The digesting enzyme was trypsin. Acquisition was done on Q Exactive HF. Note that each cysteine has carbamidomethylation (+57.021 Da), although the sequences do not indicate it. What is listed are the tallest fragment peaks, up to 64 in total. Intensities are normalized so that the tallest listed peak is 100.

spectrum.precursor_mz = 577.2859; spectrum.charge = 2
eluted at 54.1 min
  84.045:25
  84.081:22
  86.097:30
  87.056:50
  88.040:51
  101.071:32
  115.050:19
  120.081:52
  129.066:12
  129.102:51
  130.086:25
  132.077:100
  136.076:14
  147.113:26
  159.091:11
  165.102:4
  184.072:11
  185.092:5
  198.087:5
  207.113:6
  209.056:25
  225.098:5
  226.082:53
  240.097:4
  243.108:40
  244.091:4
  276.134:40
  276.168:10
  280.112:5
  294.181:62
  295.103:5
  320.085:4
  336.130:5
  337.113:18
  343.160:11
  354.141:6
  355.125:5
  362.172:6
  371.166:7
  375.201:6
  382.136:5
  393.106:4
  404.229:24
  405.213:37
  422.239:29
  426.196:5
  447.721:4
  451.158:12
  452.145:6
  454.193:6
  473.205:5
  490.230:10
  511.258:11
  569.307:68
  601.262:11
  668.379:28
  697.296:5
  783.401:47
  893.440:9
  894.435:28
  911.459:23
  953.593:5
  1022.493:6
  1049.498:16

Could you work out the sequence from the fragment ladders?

Given a precursor m/z of 577.2859 and a charge of 2+, the neutral mass equals 1152.557 Da.

y series, C-terminal end first, starting from the mass of water plus a proton (19.018):
y1 147.113: +128.095 = K
y2 294.181: +147.068 = F
y3 422.239: +128.058 = Q
y4 569.307: +147.068 = F
y5 668.379: +99.072 = V
y6 783.401: +115.022 = D
y7 911.459: +128.058 = Q
End of the y ladder to MH+: 242.11 = a gap, perhaps N + Q

We read the b series from the N-terminus, starting from a proton (1.007):
b2 243.108: +242.101 = a gap, perhaps N + Q
b3 371.166: +128.058 = Q

These steps get as far as [242.101]QDVFQFK, leaving the gaps open.

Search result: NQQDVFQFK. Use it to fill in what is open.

242.101 = NQ (calculated 242.102)
The peptide's calculated mass is 1152.556 Da.

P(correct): 99%
Identified fragments:
  147.113 y1
  294.181 y2
  422.239 y3
  569.307 y4
  668.379 y5
  783.401 y6
  911.459 y7
  243.108 b2
  371.166 b3
  129.102 y1-H2O
  130.086 y1-NH3
  276.168 y2-H2O
  404.229 y3-H2O
  405.213 y3-NH3
  894.435 y7-NH3
  447.721 y7-NH3(2+)
  1022.493 y8-NH3
  511.258 y8-H2O(2+)
  225.098 b2-H2O
  226.082 b2-NH3
  354.141 b3-NH3
  87.056 a1
  244.091 internal QD
  276.134 internal FQ
  343.160 internal QDV
  362.172 internal DVF
  375.201 internal VFQ
  490.230 internal QDVF
  84.045 imm Q-NH3
  84.081 imm K-NH3
  88.040 imm D
  101.071 imm Q
  120.081 imm F